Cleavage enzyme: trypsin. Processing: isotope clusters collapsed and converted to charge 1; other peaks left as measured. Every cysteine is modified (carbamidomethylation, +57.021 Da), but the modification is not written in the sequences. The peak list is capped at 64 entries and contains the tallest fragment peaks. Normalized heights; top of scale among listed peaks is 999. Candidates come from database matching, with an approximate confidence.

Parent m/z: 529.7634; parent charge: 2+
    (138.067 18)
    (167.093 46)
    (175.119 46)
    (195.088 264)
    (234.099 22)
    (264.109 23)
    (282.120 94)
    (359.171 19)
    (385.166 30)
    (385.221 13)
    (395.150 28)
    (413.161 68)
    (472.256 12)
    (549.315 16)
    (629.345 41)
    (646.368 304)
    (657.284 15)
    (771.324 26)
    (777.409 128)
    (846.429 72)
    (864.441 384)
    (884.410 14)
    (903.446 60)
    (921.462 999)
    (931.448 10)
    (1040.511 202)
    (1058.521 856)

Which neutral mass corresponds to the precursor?
Multiplying (m/z − 1.00728) by 2 gives a neutral mass of 1057.512 Da.

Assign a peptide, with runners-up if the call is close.
HGSMPFNLR
Confidence: near certain

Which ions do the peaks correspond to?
{"a2": 167.093, "y1": 175.119, "b2": 195.088, "b3-H2O": 264.109, "b3": 282.120, "PFN internal": 359.171, "a4": 385.166, "y3-NH3": 385.221, "b4-H2O": 395.150, "b4": 413.161, "PFNL internal": 472.256, "y4": 549.315, "y5-NH3": 629.345, "y5": 646.368, "b6": 657.284, "b7": 771.324, "y6": 777.409, "y7-H2O": 846.429, "y7": 864.441, "b8": 884.410, "y8-H2O": 903.446, "y8": 921.462, "precursor": 1058.521}